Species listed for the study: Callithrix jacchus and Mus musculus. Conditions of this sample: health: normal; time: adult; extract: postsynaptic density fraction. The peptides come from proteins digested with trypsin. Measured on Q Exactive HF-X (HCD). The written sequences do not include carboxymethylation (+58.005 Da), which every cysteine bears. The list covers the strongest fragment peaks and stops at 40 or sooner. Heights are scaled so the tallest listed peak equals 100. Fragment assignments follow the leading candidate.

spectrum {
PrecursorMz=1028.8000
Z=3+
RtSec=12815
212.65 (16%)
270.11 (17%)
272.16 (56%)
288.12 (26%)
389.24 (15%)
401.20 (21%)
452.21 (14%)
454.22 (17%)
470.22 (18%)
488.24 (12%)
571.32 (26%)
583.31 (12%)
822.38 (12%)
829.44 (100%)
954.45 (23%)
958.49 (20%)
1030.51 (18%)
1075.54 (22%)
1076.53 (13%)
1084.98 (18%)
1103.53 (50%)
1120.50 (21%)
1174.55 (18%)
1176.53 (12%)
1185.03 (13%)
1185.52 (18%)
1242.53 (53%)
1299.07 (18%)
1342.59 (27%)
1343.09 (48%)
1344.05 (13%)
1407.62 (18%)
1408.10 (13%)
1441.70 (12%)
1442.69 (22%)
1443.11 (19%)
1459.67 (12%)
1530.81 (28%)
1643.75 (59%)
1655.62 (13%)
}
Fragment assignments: 270.11 int AES-H2O, 272.16 b3, 288.12 int AES, 389.24 y3, 401.20 b4, 470.22 b5-H2O, 488.24 b5, 583.31 b6-H2O, 822.38 y16 2+, 829.44 y8, 958.49 y9, 1084.98 y20 2+, 1120.50 y21 2+, 1174.55 y11, 1185.03 y22 2+, 1242.53 y23 2+, 1299.07 y24 2+, 1342.59 y25 2+, 1343.09 y25 2+ isotope, 1459.67 y14, 1643.75 y16
Suggested sequence: SLAESIDEALNCHPSGPMSEEPGSAQLEK
Confidence: 0.90
Other candidates: none
PTMs: only the fixed ones; Molecular formula: C127H202N34O51S2; Precursor mass error: +2.7 ppm; Share of listed intensity explained: 62%; Cleavages seen: 13 of 28; Observed mass: 3083.378 Da; Order taken from the database: S1-A3, L10-H13, P14-S15, G16-M18, S19-E20, P22-Q26, L27-K29